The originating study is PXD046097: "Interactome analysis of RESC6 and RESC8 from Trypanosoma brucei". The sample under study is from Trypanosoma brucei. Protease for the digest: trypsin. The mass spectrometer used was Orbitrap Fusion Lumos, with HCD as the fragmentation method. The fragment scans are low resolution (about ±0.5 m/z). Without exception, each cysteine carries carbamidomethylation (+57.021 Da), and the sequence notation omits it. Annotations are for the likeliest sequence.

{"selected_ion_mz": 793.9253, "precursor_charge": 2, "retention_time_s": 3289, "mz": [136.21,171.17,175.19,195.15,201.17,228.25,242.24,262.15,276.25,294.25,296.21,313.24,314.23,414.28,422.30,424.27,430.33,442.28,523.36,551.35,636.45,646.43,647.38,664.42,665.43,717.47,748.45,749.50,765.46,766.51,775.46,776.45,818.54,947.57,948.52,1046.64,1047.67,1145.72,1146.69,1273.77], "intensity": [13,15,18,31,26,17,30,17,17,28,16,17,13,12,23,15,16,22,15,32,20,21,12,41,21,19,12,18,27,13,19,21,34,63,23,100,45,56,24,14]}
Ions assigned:
mz,ion
175.19,y1 +R
430.33,y4 +AAL
646.43,y6 +SE
717.47,y7 +A
818.54,y8 +T
947.57,y9 +E
1046.64,y10 +V
1145.72,y11 +V
1273.77,y12 +Q
201.17,b2 +EA
314.23,b3 +L
442.28,b4 +Q
296.21,b3-H2O
424.27,b4-H2O
523.36,b5-H2O
414.28,a4
948.52,y9 isotope
1047.67,y10 isotope
1146.69,y11 isotope
Best candidate: EALQVVETASEAALR (confidence 99%)
Monoisotopic mass: 1585.8312 Da
Precursor mass error: +3.1 ppm
Bond coverage: 10 of 14
Taxon: Trypanosoma brucei
Neutral mass: 1585.836 Da
Order taken from the database: E1-A2, S10-E11, A12-L14